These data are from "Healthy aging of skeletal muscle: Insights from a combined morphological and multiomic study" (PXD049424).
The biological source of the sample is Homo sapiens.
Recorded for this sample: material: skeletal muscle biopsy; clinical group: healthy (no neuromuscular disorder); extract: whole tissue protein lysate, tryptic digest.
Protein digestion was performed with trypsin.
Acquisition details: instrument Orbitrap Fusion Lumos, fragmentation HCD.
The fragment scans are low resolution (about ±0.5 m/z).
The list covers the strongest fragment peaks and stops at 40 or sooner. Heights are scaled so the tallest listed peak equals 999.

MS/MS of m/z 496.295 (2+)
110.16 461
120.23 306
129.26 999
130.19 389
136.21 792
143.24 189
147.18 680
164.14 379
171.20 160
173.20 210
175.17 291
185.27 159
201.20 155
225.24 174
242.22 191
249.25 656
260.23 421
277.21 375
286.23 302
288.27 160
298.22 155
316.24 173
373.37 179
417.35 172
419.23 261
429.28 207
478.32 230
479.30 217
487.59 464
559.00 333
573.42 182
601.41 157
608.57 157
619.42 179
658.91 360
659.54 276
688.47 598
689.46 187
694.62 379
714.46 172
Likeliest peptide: [+27.9949]-FKDTVILK
Certainty: fairly high
Modifications: formylation on the N-terminus
Chemical formula: C47H78N10O13
Calculated monoisotopic mass: 990.5750 Da
Matched intensity: 42%
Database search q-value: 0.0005
Measured neutral mass: 990.575 Da
Fragment assignments:
120.23: F immonium
129.26: y1-H2O
147.18: y1
242.22: y2-H2O
260.23: y2
286.23: b2-H2O
373.37: y3
419.23: b3
487.59: precursor-H2O²⁺
573.42: y5
601.41: b5-H2O
619.42: b5
688.47: y6
689.46: y6 iso1
714.46: b6-H2O